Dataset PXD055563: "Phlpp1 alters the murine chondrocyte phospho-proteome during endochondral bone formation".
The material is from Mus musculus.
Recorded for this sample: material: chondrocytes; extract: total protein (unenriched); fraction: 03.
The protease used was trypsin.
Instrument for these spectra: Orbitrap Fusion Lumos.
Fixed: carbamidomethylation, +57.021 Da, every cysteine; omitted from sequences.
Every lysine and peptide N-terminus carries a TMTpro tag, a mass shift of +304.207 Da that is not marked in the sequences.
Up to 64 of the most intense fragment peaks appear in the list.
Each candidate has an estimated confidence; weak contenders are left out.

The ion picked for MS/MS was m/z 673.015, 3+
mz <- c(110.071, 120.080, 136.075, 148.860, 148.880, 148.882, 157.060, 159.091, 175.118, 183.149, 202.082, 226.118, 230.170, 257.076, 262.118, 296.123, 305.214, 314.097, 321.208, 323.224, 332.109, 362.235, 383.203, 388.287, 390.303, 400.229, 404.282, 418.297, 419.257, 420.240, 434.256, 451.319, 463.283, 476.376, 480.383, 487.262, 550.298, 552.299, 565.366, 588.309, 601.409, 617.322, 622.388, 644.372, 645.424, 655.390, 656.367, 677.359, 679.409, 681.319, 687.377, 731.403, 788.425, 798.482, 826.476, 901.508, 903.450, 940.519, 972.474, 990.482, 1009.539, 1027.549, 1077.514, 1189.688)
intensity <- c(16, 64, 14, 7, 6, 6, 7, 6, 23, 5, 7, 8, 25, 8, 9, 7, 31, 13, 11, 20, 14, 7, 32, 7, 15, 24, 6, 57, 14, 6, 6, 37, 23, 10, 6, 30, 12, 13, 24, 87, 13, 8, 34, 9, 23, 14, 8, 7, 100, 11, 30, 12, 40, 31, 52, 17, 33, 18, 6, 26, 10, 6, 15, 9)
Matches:
1) LFGGFNSSDTVTSPQR | 0.99
Monoisotopic mass: 2016.0237 Da; Bonds covered: 14 of 15; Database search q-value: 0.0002; Protein: Proto-oncogene tyrosine-protein kinase Src (Src, P05480); Position in protein: 62-77; Observed mass: 2016.023 Da; Order taken from the database: P14-Q15
Fragment assignments: 175.118 y1, 400.229 y3, 487.262 y4, 588.309 y5, 687.377 y6, 788.425 y7, 903.450 y8, 990.482 y9, 1077.514 y10, 418.297 b1, 565.366 b2, 622.388 b3, 679.409 b4, 826.476 b5, 940.519 b6, 1027.549 b7, 383.203 y3-NH3, 972.474 y9-H2O, 1009.539 b7-H2O, 390.303 a1, 798.482 a5, 202.082 internal NS, 226.118 internal PQ, 262.118 internal FN, 120.080 imm F, 305.214 intact tag